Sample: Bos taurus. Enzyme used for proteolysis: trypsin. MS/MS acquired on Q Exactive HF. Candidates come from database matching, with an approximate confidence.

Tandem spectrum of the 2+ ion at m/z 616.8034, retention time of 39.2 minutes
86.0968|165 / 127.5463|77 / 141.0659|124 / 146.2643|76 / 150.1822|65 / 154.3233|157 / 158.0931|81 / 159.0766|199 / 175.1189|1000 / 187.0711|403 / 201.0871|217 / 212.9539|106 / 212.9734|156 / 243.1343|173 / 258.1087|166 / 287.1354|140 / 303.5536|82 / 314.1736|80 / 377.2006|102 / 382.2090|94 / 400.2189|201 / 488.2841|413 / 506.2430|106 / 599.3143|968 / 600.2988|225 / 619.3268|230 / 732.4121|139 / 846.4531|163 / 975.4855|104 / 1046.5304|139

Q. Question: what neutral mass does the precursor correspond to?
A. Applying (m/z − 1.00728) × 2 yields 1231.592 Da.

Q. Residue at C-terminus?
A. Lysine [K].

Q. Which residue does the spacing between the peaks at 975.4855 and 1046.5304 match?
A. Gap: 71.0449 | Match: alanine (A) | Residue mass: 71.0371

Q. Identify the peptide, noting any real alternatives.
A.
#1 GEAENILETEK (very high)

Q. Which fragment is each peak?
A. 86.0968 is L/I immonium; 159.0766 is a2; 187.0711 is b2; 258.1087 is b3; 377.2006 is y3; 506.2430 is y4; 619.3268 is y5; 732.4121 is y6; 846.4531 is y7; 975.4855 is y8; 1046.5304 is y9

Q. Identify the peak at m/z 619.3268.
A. m/z 619.3268 represents y5, namely the last 5 residues (LETEK), charge 1+.